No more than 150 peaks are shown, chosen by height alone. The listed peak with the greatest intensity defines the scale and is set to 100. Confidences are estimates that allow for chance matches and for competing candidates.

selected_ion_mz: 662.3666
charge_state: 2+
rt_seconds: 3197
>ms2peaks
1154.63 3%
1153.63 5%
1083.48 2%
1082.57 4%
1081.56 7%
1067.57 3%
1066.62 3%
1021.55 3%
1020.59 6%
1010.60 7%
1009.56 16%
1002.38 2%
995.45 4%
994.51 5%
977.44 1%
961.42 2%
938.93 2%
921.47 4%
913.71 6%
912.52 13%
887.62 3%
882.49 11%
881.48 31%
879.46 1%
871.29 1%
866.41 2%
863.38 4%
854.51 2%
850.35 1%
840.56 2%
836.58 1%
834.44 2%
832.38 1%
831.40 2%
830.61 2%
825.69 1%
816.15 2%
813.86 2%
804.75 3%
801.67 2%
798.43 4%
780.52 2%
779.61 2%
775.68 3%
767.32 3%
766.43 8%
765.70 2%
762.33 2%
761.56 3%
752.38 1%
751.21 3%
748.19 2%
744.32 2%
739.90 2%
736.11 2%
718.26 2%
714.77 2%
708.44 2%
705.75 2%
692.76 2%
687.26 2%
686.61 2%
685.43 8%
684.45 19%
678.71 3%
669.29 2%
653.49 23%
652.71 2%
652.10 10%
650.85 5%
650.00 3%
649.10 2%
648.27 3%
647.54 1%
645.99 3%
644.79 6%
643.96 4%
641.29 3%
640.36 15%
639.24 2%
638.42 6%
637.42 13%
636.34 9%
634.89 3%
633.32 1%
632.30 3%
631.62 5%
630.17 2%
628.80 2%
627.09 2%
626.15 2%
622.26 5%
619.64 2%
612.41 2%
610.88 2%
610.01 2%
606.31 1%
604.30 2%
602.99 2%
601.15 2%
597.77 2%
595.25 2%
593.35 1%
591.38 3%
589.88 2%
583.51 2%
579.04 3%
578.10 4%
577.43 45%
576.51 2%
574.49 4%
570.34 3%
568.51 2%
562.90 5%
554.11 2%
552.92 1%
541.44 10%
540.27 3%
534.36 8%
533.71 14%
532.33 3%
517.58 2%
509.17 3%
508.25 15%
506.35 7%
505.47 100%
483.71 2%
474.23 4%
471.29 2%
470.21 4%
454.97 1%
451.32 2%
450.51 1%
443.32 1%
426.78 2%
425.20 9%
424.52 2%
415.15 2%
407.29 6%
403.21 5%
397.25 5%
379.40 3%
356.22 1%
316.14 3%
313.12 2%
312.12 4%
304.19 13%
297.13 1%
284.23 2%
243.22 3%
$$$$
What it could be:
#1 AVSGPPMPLAVER (prob. 0.99)
Mass error: +12.8 ppm | Explained intensity: 43%
Assigned peaks: 304.19 is y2 | 403.21 is y3 | 474.23 is y4 | 505.47 is y9++ | 533.71 is y10++ | 570.34 is y5-NH3 | 577.43 is y11++ | 640.36 is b7 | 641.29 is b7 13C | 653.49 is prec-H2O++ | 684.45 is y6 | 685.43 is y6 13C | 798.43 is y7-NH3 | 912.52 is y8 | 913.71 is y8 13C | 921.47 is b10 | 1009.56 is y9 | 1010.60 is y9 13C | 1020.59 is b11 | 1021.55 is b11 13C | 1066.62 is y10 | 1153.63 is y11 | 1154.63 is y11 13C

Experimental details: The sample: organism: Azotobacter chroococcum; strain: NCIMB 8003; material: cells. Digestion enzyme: trypsin. The instrument was Orbitrap Fusion, and the fragmentation method was CID. The fragment scans are low resolution (about ±0.5 m/z).